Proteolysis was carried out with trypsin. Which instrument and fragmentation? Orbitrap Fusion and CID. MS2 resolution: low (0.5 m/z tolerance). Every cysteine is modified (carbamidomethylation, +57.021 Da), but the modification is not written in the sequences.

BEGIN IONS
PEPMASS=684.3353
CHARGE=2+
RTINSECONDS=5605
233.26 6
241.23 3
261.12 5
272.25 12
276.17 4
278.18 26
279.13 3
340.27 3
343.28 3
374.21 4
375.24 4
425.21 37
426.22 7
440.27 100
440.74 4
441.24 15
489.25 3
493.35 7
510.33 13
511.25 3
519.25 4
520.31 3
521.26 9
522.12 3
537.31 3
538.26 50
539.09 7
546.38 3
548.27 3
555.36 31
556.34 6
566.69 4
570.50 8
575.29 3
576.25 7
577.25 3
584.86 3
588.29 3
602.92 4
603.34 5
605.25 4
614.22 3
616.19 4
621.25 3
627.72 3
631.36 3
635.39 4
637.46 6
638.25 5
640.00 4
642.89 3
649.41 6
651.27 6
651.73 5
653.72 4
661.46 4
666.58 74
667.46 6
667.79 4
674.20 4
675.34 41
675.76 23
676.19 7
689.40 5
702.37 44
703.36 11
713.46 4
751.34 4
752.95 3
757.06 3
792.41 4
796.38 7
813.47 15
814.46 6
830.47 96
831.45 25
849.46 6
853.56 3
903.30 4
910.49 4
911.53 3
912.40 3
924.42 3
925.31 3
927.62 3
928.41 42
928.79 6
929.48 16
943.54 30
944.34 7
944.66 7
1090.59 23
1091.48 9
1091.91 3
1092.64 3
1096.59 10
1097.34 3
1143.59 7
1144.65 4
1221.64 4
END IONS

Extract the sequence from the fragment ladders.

At charge 2+, a precursor m/z of 684.3353 gives a neutral mass of 1366.656 Da.

y series, reading in from the C-terminus, initial value water plus a proton (19.018):
y2 272.25: +253.23 = maybe P + R; order not shown
y3 343.28: +71.03 = A
y4 440.27: +96.99 = P
y5 555.36: +115.09 = D
y6 702.37: +147.01 = F
y7 830.47: +128.10 = K/Q
y8 943.54: +113.07 = L/I
y9 1090.59: +147.05 = F
Between the last y ion and the whole peptide (MH+): 277.07 = maybe N + Y; order not shown

The b ladder begins at 1.007 (a proton) and is read from the N-terminus:
b2 278.18: +277.17 = maybe N + Y; order not shown
b3 425.21: +147.03 = F
b4 538.26: +113.05 = L/I
b6 813.47: +275.21 = maybe C(+57.02) + D, or F + K/Q, or K/Q + M(+15.99); order not shown
b7 928.41: +114.94 = D
b9 1096.59: +168.18 = maybe A + P; order not shown
The last b ion falls 253.06 short of MH+ minus water, which corresponds to maybe P + R; order not shown

These singly charged ions give only part of the sequence: [277.17]FL(K/Q)FDPA[253.23]. L is written for L/I.

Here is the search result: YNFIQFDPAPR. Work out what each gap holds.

Gap 277.17 -> YN (277.106)
Gap 253.23 -> PR (253.154)
Peptide mass: 1366.667 Da (calculated).

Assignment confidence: very strong
Fragment matches: b2-17 (261.12) | y2 (272.25) | b2 (278.18) | y3 (343.28) | b3 (425.21) | b3 M+1 (426.22) | y4 (440.27) | a4 (510.33) | b4-17 (521.26) | b4-17 M+1 (522.12) | y5-18 (537.31) | b4 (538.26) | b4 M+1 (539.09) | y5 (555.36) | y5 M+1 (556.34) | b5-17 (649.41) | parent-18(2+) (675.34) | y6 (702.37) | y6 M+1 (703.36) | b6-17 (796.38) | b6 (813.47) | b6 M+1 (814.46) | y7 (830.47) | y7 M+1 (831.45) | b7-18 (910.49) | b7 (928.41) | y8 (943.54) | y9 (1090.59) | y9 M+1 (1091.48) | b9 (1096.59)